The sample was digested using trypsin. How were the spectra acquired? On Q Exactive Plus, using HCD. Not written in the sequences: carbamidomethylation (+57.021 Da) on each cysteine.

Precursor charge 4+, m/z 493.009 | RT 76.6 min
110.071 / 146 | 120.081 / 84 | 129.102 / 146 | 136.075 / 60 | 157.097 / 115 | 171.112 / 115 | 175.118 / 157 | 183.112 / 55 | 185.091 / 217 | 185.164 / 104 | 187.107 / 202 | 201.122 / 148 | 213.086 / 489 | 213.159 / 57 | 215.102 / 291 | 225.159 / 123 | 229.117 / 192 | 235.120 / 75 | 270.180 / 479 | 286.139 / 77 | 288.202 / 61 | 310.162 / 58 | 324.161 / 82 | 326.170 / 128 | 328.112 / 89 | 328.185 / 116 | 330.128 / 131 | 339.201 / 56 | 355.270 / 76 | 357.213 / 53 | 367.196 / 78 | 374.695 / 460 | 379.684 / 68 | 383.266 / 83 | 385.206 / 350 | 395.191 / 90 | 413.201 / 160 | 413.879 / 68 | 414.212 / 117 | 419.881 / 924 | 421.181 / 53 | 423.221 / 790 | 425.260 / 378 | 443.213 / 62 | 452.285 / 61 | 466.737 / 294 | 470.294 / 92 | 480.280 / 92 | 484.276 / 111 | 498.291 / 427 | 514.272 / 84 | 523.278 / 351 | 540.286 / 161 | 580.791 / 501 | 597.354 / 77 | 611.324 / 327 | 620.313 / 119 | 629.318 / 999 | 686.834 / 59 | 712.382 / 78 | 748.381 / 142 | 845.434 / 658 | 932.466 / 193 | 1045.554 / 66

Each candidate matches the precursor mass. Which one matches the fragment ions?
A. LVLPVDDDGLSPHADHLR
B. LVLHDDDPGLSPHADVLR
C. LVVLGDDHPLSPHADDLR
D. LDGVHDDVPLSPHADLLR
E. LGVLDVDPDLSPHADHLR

Candidate E, LGVLDVDPDLSPHADHLR. Count the b and y ions that match: 14 for A, 3 for B, 8 for C, 5 for D and 23 for E.

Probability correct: 99%
Labelled peaks:
629.32  y11++
419.88  y11+++
423.22  y7++
845.43  y7
580.79  y10++
213.09  internal DP
270.18  b3
374.70  y6++
498.29  b5
425.26  y3
523.28  y9++
385.21  internal GVLD
611.32  y5
466.74  y8++
215.10  internal DV
185.09  internal SP
187.11  internal DV-CO
932.47  y8
229.12  internal LD
540.29  y4
413.20  internal PDLS
175.12  y1
201.12  internal LS
110.07  immonium H
129.10  internal GV-CO
748.38  y6
330.13  internal DVD
326.17  internal PDL
620.31  y11-H2O++
414.21  y7-H2O++
328.19  internal VLD
171.11  b2
157.10  internal GV
185.16  internal VL-CO
480.28  b5-H2O
470.29  a5
328.11  internal DPD
514.27  y9-H2O++
383.27  b4
712.38  b7
597.35  b6
355.27  a4
235.12  internal PH
1045.55  y9
443.21  internal LDVD
288.20  y2
686.83  y12++
213.16  internal VL
183.11  internal LS-H2O
421.18  internal PHAD